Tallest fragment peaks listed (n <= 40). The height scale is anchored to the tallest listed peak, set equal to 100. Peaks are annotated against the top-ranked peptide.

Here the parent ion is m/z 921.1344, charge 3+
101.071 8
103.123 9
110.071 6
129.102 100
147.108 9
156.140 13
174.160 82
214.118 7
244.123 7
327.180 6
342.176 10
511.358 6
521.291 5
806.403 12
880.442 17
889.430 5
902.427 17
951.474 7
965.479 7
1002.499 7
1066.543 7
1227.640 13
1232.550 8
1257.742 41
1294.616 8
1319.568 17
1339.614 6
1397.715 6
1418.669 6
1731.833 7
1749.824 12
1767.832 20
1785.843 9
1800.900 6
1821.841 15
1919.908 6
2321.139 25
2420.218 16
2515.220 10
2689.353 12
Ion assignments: 1002.499: y8 | 1232.550: y10 +N(+0.98)D | 1319.568: y11 +S | 2321.139: y21 | 2420.218: y22 +V | 214.118: b2 +VN | 342.176: b3 +Q | 880.442: b17²⁺ | 1919.908: y17-H2O | 1066.543: y19-H2O²⁺ | 1227.640: b12-NH3 | 101.071: Q immonium | 110.071: H immonium
Proposed sequence: VNQVGNIVHPSVVVSN(+0.98)DEENNELVR (65%)
Precursor neutral mass: 2760.381 Da

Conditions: The digesting enzyme was trypsin.